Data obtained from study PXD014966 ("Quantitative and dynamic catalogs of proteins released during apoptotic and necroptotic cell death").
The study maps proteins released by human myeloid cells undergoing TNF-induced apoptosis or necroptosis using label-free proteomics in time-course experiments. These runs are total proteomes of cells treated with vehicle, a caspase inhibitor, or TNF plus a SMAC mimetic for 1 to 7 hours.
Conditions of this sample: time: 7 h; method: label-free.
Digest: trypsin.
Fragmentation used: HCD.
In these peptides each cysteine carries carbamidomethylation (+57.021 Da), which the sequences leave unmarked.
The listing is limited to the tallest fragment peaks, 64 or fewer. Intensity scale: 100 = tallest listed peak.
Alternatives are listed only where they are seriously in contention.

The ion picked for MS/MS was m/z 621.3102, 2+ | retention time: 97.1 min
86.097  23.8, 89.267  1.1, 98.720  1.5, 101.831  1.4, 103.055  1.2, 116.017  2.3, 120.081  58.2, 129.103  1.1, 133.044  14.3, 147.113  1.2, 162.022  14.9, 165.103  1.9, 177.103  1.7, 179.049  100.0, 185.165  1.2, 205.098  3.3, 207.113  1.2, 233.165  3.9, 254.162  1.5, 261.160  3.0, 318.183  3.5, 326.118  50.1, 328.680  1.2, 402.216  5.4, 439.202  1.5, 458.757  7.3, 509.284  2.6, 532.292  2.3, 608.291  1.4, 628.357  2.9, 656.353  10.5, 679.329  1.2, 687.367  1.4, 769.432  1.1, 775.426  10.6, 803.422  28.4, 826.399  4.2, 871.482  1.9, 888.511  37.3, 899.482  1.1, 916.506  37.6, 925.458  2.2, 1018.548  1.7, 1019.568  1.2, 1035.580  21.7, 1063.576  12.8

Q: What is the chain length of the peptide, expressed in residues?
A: The peptide has 10 residues.

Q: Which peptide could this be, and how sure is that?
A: RPPSAFFLFC (confidence 99%)

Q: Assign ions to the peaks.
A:
179.05 → y1
120.08 → imm. F
326.12 → y2
916.51 → b8
888.51 → a8
803.42 → b7
86.10 → imm. L/I
1035.58 → a9
133.04 → imm. C(cam)
1063.58 → b9
775.43 → a7
656.35 → b6
458.76 → b8++
402.22 → b7++
233.17 → int FL-CO
261.16 → int FL
628.36 → a6
509.28 → b5
532.29 → b9++
254.16 → b2
439.20 → y3
328.68 → b6++
899.48 → b8-NH3

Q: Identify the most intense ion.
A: The ion y1 accounts for m/z 179.049: the last residue (C), charge 1+.

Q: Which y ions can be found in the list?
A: y1, y2 and y3.

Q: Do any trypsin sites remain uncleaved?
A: No, none.

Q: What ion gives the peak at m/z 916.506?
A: It is b8 at m/z 916.506: the first 8 residues (RPPSAFFL), charge 1+.